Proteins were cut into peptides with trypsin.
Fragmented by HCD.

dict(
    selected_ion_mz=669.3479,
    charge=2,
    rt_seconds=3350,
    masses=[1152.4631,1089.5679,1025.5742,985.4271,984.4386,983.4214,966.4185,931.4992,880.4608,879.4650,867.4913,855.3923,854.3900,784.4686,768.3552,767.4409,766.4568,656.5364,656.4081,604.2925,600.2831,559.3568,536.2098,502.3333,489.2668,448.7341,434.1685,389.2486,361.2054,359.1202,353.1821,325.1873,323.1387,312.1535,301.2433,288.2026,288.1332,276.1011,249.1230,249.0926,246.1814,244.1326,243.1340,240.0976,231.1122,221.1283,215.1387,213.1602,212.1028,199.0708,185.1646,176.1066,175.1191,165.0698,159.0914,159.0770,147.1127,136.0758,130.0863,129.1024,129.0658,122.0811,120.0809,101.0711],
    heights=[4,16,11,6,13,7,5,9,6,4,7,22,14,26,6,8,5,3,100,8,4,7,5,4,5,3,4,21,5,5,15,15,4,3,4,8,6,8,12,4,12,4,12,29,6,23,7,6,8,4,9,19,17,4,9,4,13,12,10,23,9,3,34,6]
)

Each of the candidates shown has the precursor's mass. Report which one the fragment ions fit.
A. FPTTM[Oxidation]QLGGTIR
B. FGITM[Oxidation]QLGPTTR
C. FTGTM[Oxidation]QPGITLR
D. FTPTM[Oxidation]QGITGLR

C, that is, FTGTM[Oxidation]QPGITLR. Ion types: b and y; matched: 3 for A, 1 for B, 10 for C and 5 for D.

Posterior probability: 99%
Identified fragments: y(6) at 656.4081; immonium F at 120.0809; y(7) at 784.4686; a(2) at 221.1283; y(3) at 389.2486; y(1) at 175.1191; y(10) at 1089.5679; b(2) at 249.1230; y(10)-CH4SO at 1025.5742; y(8) at 931.4992; M[Oxidation]Q internal at 276.1011; y(7)-NH3 at 767.4409; y(2) at 288.2026; y(5) at 559.3568; IT internal at 215.1387; b(2)-H2O at 231.1122; b(3)-H2O at 288.1332; immonium Q at 101.0711; b(5)-H2O at 536.2098; y(7)-H2O at 766.4568; TG internal at 159.0770; y(4) at 502.3333; GTM[Oxidation]Q internal at 434.1685